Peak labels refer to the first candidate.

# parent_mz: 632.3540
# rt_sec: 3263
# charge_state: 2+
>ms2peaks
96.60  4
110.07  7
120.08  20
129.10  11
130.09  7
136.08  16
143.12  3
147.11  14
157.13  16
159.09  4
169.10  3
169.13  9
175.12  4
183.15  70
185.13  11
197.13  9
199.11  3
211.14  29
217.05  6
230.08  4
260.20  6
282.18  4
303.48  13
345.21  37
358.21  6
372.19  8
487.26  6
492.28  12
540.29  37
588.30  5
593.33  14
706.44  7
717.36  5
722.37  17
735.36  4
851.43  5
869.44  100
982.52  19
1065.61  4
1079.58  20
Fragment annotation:
147.11  y1
345.21  y3
492.28  y4
593.33  y5
722.37  y6
869.44  y7
982.52  y8
1079.58  y9
540.29  y9++
185.13  b2
282.18  b3
129.10  y1-H2O
130.09  y1-NH3
851.43  y7-H2O
157.13  a2
169.10  internal AP
183.15  internal PI-CO
199.11  internal PT
211.14  internal PI
358.21  internal PIF
487.26  internal PIFE
588.30  internal PIFET
120.08  immonium F
Call: IAPIFETFPTK (0.99)
Modified residues: none | Molecular formula: C62H94N12O16 | Cleavages seen: 8 of 10 | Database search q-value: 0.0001 | Neutral mass: 1262.693 Da | Order not shown by the fragments: I1-A2, P9-T10

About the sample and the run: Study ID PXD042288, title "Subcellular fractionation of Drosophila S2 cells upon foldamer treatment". Sample from Drosophila melanogaster. The sample: material: cultured cells; medium: Schneider's Drosophila medium; time: 48 h. The peptides result from digestion with trypsin. Instrument: Q Exactive HF; fragmentation: HCD.